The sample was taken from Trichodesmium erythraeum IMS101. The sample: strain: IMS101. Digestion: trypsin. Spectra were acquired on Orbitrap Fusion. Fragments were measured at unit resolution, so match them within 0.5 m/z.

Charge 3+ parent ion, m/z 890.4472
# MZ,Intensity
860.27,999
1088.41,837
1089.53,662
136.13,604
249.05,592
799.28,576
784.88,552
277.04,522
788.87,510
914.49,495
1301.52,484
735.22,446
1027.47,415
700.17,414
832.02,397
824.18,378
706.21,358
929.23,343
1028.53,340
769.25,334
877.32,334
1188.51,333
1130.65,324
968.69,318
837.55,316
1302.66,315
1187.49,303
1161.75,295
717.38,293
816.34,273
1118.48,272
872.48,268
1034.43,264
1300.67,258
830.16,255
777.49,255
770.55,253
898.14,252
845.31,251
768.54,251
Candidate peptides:
  IYSASGEEFSANILVSGC[Carbamidomethyl]GQLNKPK	strong
Modifications: carbamidomethylation on C18 | Chemical formula: C116H185N31O39S | Precursor error: +1.2 ppm | Share of listed intensity explained: 27% | Backbone bonds with an ion: 6 of 24 | Taxon: Trichodesmium erythraeum
Annotated peaks: {"1088.41": "y10+", "1187.49": "y11+ +V", "1300.67": "y12+ +L", "1118.48": "y21++", "277.04": "b2+ +IY", "837.55": "b8+", "249.05": "a2+", "136.13": "immonium Y", "1089.53": "y10+ isotope"}